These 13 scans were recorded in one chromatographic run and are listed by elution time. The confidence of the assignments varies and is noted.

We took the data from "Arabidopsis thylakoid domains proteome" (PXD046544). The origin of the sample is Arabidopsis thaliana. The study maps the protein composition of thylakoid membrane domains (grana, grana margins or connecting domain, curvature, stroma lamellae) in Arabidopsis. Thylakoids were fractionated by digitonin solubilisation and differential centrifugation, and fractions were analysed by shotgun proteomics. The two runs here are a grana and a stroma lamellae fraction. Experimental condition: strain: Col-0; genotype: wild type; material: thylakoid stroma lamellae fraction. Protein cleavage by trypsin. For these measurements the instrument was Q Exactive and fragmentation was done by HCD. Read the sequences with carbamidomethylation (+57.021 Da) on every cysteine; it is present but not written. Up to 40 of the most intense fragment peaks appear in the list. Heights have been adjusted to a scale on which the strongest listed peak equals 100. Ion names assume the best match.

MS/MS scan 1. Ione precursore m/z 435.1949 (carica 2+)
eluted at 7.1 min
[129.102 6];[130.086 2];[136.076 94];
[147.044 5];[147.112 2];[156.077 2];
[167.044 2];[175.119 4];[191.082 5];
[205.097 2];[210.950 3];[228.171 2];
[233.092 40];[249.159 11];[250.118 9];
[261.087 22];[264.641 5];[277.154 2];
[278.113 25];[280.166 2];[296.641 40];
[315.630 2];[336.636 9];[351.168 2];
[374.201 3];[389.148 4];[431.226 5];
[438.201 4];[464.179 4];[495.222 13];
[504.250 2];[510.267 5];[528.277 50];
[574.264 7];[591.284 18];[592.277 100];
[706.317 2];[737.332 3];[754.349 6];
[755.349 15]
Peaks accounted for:
129.102 y1-H2O
130.086 y1-NH3
136.076 Y immonium
147.112 y1
250.118 a2
261.087 b2-NH3
264.641 y6-CH4SO 2+
278.113 b2
296.641 y6 2+
351.168 y3
374.201 y4-CH4SO
389.148 internal PGSM[Oxidation]
431.226 y5-CH4SO
438.201 y4
495.222 y5
528.277 y6-CH4SO
574.264 y6-H2O
592.277 y6
706.317 y7
First choice: YNPGSM[Oxidation]GK (99%)
Modified residues: oxidation on M6; Bond coverage: 6 of 7; Taxon: Arabidopsis thaliana; Precursor neutral mass: 868.375 Da

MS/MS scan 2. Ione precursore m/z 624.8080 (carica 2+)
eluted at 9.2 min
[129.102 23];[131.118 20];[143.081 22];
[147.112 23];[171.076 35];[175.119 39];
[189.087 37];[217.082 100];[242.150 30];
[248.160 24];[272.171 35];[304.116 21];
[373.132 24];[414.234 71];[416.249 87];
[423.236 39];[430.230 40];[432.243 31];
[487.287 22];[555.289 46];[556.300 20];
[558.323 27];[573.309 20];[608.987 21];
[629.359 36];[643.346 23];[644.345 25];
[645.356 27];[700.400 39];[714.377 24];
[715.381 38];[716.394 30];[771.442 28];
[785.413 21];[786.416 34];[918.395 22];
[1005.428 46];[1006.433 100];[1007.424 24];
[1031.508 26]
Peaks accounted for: -
First choice: unknown
Precursor neutral mass: 1247.601 Da

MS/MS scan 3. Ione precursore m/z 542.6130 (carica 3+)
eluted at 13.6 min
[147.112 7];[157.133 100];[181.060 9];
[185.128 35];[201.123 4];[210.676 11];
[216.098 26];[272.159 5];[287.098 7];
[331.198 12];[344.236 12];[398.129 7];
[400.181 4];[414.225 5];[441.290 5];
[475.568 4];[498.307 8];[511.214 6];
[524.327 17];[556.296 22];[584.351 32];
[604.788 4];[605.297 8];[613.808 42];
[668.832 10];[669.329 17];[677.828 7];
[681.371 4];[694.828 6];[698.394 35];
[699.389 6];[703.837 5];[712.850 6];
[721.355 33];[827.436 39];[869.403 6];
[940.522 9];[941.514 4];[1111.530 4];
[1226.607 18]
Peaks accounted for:
147.112 y1
157.133 a2
185.128 b2
201.123 internal LS
216.098 internal SQ
272.159 b3
287.098 internal N[Deamidated]GN
331.198 y3
400.181 internal N[Deamidated]GNI
414.225 y7 2+
556.296 y10 2+
584.351 y5
605.297 y11-NH3 2+
613.808 y11 2+
668.832 y12-H2O 2+
669.329 y12-NH3 2+
681.371 y6-NH3
698.394 y6
721.355 y13 2+
827.436 y7
940.522 y8
1226.607 y11
First choice: ALSQN[Deamidated]GNIENPRPSK (99%)
Modified residues: deamidation on N5; Bond coverage: 10 of 14; Taxon: Arabidopsis thaliana; Precursor neutral mass: 1624.817 Da

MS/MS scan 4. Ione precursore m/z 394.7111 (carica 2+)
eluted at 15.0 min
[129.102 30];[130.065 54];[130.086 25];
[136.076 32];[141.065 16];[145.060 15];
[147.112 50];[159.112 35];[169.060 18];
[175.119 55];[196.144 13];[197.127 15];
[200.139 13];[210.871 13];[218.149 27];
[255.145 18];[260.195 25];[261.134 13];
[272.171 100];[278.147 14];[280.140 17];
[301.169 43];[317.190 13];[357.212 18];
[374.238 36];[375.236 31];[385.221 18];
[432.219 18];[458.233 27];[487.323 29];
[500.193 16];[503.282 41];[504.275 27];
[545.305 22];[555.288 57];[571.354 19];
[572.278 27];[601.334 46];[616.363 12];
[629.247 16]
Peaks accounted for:
129.102 y1-H2O
130.086 y1-NH3
147.112 y1
169.060 b2-H2O
260.195 y2
357.212 y3-NH3
374.238 y3
487.323 y4
First choice: EGDLNLK (75%); none of these (25%)
Precursor neutral mass: 787.408 Da

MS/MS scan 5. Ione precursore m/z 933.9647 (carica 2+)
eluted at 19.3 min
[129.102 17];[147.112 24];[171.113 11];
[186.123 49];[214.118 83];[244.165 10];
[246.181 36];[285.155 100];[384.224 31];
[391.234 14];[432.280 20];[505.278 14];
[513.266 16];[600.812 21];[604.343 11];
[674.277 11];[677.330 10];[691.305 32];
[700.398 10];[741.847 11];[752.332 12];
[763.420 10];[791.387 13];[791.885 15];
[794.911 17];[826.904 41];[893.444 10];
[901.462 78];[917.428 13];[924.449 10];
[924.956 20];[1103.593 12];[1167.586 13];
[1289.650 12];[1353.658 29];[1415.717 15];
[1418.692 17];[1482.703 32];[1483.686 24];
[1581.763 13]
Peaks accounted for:
129.102 y1-H2O
147.112 y1
171.113 internal VA
186.123 a2
214.118 b2
246.181 y2
285.155 b3
384.224 b4
432.280 y4
513.266 b5
677.330 y12 2+
741.847 y13 2+
752.332 b14-H2O 2+
763.420 y7
791.387 y14 2+
791.885 y14 2+ isotope
794.911 y15-CH4SO 2+
826.904 y15 2+
901.462 precursor-CH4SO 2+
924.449 precursor-H2O 2+
924.956 precursor-NH3 2+
1103.593 y10-CH4SO
1167.586 y10
1289.650 y12-CH4SO
1353.658 y12
1418.692 y13-CH4SO
1482.703 y13
1581.763 y14
First choice: NVAVEGEEM[Oxidation]KTTESVVK as its M+1 isotope (99%)
Modified residues: oxidation on M9; Bond coverage: 9 of 16; Precursor neutral mass: 1865.915 Da (M+1 peak)

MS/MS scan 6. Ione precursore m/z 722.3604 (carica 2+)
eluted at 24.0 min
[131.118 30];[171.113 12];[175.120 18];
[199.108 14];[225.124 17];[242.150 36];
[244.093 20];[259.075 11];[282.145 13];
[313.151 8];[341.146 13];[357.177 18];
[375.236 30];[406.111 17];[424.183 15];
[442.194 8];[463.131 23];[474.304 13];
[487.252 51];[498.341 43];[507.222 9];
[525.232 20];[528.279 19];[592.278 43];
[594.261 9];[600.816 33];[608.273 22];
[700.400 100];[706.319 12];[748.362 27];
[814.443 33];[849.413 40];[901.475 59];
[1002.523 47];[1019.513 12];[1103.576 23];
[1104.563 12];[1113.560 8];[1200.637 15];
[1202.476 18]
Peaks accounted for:
171.113 internal PT-CO
175.120 y1
199.108 internal PT
244.093 b2
313.151 a3
341.146 b3
375.236 y3
424.183 b4-H2O
442.194 b4
474.304 y4
525.232 b5-H2O
600.816 y11 2+
700.400 y6
814.443 y7
901.475 y8
1002.523 y9
1103.576 y10
First choice: [Formyl]-TNPTTSNPEVSIR (75%); T[Formyl]NPTTSNPEVSIR (10%)
Positional isomers that this scan does not fully resolve.
Taxon: Arabidopsis thaliana; Precursor neutral mass: 1442.706 Da

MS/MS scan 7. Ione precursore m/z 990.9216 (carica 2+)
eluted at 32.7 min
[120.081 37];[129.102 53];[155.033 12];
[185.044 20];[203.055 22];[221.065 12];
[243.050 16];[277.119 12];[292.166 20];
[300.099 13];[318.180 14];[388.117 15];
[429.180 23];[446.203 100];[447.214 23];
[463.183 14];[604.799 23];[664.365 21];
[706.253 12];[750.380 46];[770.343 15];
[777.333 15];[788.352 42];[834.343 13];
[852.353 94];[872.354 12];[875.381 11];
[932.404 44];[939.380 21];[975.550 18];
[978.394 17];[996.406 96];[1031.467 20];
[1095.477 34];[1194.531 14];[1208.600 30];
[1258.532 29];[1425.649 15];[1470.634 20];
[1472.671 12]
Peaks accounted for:
120.081 F immonium
129.102 y1-H2O
318.180 b3
463.183 y3-NH3
834.343 y7-H2O
852.353 y7
939.380 y8
978.394 y9-H2O
996.406 y9
1095.477 y10
1258.532 y11
First choice: IGFEEM[Oxidation]YVGSPGSMW[Dioxidation]DK (20%); IGFEEM[Oxidation]YVGSPGSM[Dioxidation]WDK (20%); none of these (60%)
Positional isomers that this scan does not fully resolve.
Precursor neutral mass: 1979.829 Da

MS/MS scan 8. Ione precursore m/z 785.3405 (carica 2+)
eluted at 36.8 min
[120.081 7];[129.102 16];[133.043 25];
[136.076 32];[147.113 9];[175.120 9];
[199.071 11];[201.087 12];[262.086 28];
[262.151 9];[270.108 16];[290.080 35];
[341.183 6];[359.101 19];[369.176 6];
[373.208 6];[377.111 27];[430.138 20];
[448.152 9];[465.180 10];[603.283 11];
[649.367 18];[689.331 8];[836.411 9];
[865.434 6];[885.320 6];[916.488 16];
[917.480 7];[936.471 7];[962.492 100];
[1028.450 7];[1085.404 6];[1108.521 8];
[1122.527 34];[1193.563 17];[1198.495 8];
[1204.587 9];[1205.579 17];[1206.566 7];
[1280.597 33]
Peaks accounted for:
120.081 F immonium
133.043 a1
175.120 y1
262.086 a2
290.080 b2
359.101 b3-H2O
377.111 b3
430.138 b4-H2O
448.152 b4
649.367 y5
865.434 y7
962.492 y8
1122.527 y9
1193.563 y10
1280.597 y11
First choice: CESACPTDFLS[Formyl]VR (85%); none of these (15%)
Modified residues: formylation on S11; Bond coverage: 7 of 12; Taxon: Arabidopsis thaliana; Precursor neutral mass: 1568.666 Da

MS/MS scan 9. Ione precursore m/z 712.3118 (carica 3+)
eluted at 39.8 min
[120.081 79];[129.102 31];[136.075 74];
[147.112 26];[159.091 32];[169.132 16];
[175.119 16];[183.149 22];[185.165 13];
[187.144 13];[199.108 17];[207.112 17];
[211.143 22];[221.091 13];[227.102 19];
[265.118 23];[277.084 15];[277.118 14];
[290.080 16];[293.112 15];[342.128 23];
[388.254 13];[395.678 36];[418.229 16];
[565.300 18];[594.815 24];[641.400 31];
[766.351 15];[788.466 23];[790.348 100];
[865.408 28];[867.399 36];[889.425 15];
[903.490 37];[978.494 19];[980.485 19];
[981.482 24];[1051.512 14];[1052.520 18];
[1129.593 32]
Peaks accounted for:
120.081 F immonium
129.102 y1-H2O
136.075 Y immonium
147.112 y1
265.118 a2
293.112 b2
342.128 internal PED
388.254 y4
565.300 y11 2+
641.400 y7
788.466 y8
903.490 y9
1129.593 y11
First choice: YECEFEM[Oxidation]PEDFGPVGAIK as its M+1 isotope (90%)
Modified residues: oxidation on M7; Bond coverage: 7 of 17; Precursor neutral mass: 2133.914 Da (M+1 peak)

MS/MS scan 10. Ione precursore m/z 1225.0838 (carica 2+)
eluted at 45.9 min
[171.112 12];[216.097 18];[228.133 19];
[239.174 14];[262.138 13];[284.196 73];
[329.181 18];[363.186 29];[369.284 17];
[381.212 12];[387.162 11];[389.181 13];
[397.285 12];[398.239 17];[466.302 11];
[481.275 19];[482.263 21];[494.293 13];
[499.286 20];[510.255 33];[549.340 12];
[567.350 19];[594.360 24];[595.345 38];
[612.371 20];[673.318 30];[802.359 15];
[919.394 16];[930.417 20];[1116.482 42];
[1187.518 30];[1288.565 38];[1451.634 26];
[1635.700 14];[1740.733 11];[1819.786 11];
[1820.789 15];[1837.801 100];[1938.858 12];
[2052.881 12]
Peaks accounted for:
171.112 b2
216.097 internal NT
228.133 internal LN
262.138 y2
284.196 b3
329.181 internal LNT
363.186 y3
398.239 internal GILN
494.293 b5-NH3
510.255 y4
594.360 b6-H2O
595.345 b6-NH3
612.371 b6
673.318 y5
802.359 y6
919.394 y15 2+
930.417 y7
1116.482 y9
1187.518 y10
1288.565 y11
1451.634 y12
1635.700 y13-H2O
1740.733 y14
1819.786 y15-H2O
1820.789 y15-H2O isotope
1837.801 y15
2052.881 y17
First choice: IGILNTPSW[Oxidation]YTAGEQEYFTDK (70%); none of these (30%)
Precursor neutral mass: 2448.153 Da

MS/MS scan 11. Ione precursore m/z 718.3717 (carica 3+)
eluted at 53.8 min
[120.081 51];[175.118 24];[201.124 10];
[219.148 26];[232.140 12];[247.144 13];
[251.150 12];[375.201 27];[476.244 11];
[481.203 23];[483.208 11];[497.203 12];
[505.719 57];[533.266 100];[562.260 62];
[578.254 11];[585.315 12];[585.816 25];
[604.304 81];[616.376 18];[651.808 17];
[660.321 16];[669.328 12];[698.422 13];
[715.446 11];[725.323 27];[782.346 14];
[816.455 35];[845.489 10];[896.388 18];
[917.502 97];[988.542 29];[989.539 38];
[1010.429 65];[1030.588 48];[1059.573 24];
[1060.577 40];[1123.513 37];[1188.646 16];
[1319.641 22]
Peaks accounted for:
120.081 F immonium
175.118 y1
201.124 internal TV
251.150 b2
375.201 y3
476.244 y4
481.203 b4
497.203 b9-NH3 2+
505.719 b9 2+
533.266 y5
562.260 b10 2+
578.254 b5
604.304 y6
660.321 b12-H2O 2+
669.328 b12 2+
725.323 b6
782.346 b7
816.455 y8
896.388 b8
917.502 y9
1010.429 b9
1030.588 y10
1123.513 b10
1319.641 b12-H2O
First choice: HLS[Formyl]DPFGNNLLTVIAGTAER (85%); none of these (15%)
Modified residues: formylation on S3; Bond coverage: 15 of 19; Precursor neutral mass: 2152.093 Da

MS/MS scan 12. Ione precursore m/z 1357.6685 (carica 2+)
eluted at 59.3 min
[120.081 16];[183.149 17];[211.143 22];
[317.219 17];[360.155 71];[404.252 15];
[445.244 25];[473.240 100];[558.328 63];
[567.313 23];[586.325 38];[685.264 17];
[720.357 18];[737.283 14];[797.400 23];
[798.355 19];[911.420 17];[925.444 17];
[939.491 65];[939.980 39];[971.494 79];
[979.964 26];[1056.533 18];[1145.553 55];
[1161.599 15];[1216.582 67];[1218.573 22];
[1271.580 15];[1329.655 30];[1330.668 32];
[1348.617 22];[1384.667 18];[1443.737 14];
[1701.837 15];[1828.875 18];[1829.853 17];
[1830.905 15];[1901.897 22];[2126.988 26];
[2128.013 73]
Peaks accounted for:
120.081 F immonium
183.149 a2
211.143 b2
317.219 y3
360.155 internal PFD
404.252 y4
445.244 a4
473.240 b4
558.328 a5
567.313 y5
586.325 b5
685.264 internal PEAEEE
797.400 y7
1145.553 y10
1216.582 y11
1329.655 y12
1330.668 y12 isotope
1829.853 y16
2126.988 y19
2128.013 b19-H2O
First choice: LPFDLPEAEEELIAGYQTEYSGIK as its M+2 isotope (90%)
Modified residues: none; Bond coverage: 11 of 23; Taxon: Arabidopsis thaliana; Precursor neutral mass: 2713.322 Da (M+2 peak)

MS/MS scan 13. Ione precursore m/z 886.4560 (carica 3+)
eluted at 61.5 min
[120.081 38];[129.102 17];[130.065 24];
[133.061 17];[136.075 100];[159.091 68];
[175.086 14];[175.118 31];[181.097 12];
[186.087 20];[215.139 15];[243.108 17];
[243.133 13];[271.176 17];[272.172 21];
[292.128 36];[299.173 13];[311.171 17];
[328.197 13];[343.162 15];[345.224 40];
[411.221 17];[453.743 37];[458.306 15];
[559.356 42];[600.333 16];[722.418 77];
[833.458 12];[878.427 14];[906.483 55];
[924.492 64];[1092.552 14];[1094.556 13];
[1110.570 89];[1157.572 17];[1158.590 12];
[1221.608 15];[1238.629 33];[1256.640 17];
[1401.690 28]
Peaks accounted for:
136.075 Y immonium
159.091 W immonium
175.118 y1
186.087 b3
215.139 internal TI
271.176 y2-NH3
292.128 internal YQ
299.173 b4
311.171 internal PVN
328.197 y3-NH3
345.224 y3
453.743 y7-H2O 2+
458.306 y4
559.356 y5
722.418 y6
833.458 b10-NH3
906.483 y7-H2O
924.492 y7
1092.552 y8-H2O
1094.556 y18-NH3 2+
1110.570 y8
1221.608 y9-NH3
1238.629 y9
1401.690 y10
First choice: GGALGPVNIAYSGVYQWW[Oxidation]YTIGLR (90%)
Modified residues: oxidation on W18; Bond coverage: 11 of 23; Precursor neutral mass: 2656.346 Da